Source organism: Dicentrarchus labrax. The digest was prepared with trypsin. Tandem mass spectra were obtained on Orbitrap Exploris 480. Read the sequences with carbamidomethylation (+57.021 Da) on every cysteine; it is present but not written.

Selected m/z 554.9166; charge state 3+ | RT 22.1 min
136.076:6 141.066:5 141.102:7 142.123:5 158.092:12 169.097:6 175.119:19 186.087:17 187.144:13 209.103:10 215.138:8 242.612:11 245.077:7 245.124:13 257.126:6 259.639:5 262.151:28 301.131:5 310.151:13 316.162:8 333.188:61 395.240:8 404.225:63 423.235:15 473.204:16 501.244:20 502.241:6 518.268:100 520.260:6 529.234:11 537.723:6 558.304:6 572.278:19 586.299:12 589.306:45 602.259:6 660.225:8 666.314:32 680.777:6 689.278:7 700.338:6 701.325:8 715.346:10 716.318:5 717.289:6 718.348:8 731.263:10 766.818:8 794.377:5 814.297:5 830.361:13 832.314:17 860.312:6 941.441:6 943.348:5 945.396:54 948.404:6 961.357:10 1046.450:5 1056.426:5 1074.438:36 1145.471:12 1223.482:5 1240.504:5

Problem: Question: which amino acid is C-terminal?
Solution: Arginine, i.e. R.

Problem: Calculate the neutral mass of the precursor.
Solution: 1661.728 Da, obtained as 3 × (m/z − 1.00728).

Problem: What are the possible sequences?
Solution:
#1 ITAHYEDDEANAASR | 99%

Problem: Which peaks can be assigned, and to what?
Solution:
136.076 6 Imm-Y
141.066 5 n/a
141.102 7 n/a
142.123 5 n/a
158.092 12 y1-NH3
169.097 6 n/a
175.119 19 y1
186.087 17 int. AN
187.144 13 a2
209.103 10 int. AH
215.138 8 b2
242.612 11 n/a
245.077 7 int. ED
245.124 13 y2-NH3
257.126 6 int. ANA
259.639 5 y5++
262.151 28 y2
301.131 5 int. HY
310.151 13 int. TAH
316.162 8 y3-NH3
333.188 61 y3
395.240 8 a4
404.225 63 y4
423.235 15 b4
473.204 16 b8++
501.244 20 y5-NH3
502.241 6 n/a
518.268 100 y5
520.260 6 n/a
529.234 11 n/a
537.723 6 b9++
558.304 6 a5
572.278 19 y6-NH3
586.299 12 b5
589.306 45 y6
602.259 6 n/a
660.225 8 n/a
666.314 32 n/a
680.777 6 y12-NH3++
689.278 7 n/a
700.338 6 y7-H2O
701.325 8 y7-NH3
715.346 10 b6
716.318 5 n/a
717.289 6 n/a
718.348 8 y7
731.263 10 n/a
766.818 8 y14-NH3++
794.377 5 n/a
814.297 5 n/a
830.361 13 b7
832.314 17 n/a
860.312 6 n/a
941.441 6 n/a
943.348 5 n/a
945.396 54 b8
948.404 6 y9
961.357 10 n/a
1046.450 5 n/a
1056.426 5 b9-H2O
1074.438 36 b9
1145.471 12 b10
1223.482 5 y11-NH3
1240.504 5 y11

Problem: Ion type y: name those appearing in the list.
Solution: y1, y2, y3, y4, y5, y6, y7, y9 and y11.

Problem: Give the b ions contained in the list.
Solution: b2, b4, b5, b6, b7, b8, b9 and b10.

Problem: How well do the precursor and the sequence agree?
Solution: The error is -0.1 ppm, given a calculated m/z of 554.9167.